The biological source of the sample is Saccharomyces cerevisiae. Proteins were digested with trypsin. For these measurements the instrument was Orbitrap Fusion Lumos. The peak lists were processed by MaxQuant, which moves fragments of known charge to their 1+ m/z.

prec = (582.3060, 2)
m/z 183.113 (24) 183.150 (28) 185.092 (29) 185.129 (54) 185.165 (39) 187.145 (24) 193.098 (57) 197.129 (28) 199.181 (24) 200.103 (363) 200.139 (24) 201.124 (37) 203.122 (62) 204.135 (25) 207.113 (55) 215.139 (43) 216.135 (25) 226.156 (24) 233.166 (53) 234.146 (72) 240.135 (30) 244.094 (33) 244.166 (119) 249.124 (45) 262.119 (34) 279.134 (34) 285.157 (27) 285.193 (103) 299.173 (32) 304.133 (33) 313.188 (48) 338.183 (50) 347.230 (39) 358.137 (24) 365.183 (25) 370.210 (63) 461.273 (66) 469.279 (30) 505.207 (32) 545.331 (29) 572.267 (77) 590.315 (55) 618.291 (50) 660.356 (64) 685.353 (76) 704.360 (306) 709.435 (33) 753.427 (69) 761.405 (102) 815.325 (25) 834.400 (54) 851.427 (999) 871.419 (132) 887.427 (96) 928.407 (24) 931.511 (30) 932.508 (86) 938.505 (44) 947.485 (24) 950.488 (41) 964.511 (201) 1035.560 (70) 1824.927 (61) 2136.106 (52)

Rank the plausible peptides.
GAAIFNENLSK [confident]

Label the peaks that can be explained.
234.15 is y2+, 347.23 is y3+, 461.27 is y4+, 590.32 is y5+, 704.36 is y6+, 851.43 is y7+, 964.51 is y8+, 200.10 is b3+, 313.19 is b4+, 216.14 is y2-H2O+, 834.40 is y7-NH3+, 947.49 is y8-NH3+, 285.19 is a4+, 183.11 is internal-LS-H2O, 185.13 is internal-AI, 201.12 is internal-LS, 244.09 is internal-NE, 262.12 is internal-FN, 358.14 is internal-NEN, 505.21 is internal-FNEN